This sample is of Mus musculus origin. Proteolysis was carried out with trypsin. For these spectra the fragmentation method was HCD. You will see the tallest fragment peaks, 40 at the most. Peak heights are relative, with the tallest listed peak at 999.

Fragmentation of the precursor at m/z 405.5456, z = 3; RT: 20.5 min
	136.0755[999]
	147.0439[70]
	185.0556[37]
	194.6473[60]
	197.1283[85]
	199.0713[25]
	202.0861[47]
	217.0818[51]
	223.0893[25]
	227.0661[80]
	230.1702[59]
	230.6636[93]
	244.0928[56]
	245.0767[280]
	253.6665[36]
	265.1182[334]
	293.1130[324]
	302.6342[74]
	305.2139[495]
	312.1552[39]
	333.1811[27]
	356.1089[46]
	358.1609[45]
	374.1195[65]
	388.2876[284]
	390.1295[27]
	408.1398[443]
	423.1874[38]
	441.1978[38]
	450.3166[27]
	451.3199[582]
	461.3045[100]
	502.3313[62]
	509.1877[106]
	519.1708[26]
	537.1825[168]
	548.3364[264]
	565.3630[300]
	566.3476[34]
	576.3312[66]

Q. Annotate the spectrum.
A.
| m/z | ion |
|---|---|
| 136.08 | imm. Y |
| 217.08 | int(ED-28) |
| 227.07 | int(ED-18) |
| 245.08 | int(ED) |
| 265.12 | a2 |
| 293.11 | b2 |
| 305.21 | whole tag |
| 356.11 | int(EDE-18) |
| 358.16 | int(DEI) |
| 374.12 | int(EDE) |
| 390.13 | b3-18 |
| 408.14 | b3 |
| 451.32 | y1 |
| 509.19 | a4 |
| 519.17 | b4-18 |
| 537.18 | b4 |
| 548.34 | y2-17 |
| 565.36 | y2 |

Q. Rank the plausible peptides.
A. YEDEINK[TMTpro] [confident, 98%]

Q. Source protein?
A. Keratin, type II cytoskeletal 75 (Krt75, Q8BGZ7), residues 240 to 246 (shared; other genes: 14).

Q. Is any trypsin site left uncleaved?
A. There are none.

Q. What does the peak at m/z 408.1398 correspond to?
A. The ion b3 accounts for m/z 408.1398: the first 3 residues (YED), charge 1+.

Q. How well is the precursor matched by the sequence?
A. Theoretical m/z = 405.5457, thus error = -0.1 ppm.